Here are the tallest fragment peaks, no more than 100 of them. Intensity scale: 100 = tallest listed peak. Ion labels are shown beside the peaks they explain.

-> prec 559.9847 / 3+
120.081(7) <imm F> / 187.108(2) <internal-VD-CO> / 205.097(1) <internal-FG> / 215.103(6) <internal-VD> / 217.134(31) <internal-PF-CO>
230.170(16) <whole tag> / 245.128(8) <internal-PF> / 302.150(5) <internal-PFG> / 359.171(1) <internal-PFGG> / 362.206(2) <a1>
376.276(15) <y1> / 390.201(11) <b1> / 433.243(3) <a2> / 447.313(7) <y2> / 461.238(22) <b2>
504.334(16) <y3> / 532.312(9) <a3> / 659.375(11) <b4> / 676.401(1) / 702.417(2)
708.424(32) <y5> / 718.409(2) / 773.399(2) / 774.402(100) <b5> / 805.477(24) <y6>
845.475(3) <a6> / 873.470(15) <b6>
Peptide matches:
1. (tmt)-C(cam)AVVDVPFGGAK(tmt) (prob. 0.99)
Modified residues: a TMT 6/10/11-plex tag on the N-terminus, carbamidomethylation on C1 and a TMT 6/10/11-plex tag on K12
Intensity explained: 98%
Order taken from the database: F8-G9

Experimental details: Organism: Homo sapiens. The digest was prepared with trypsin. Run on Q Exactive HF-X. The software merged each recognised isotope cluster into one peak at charge 1.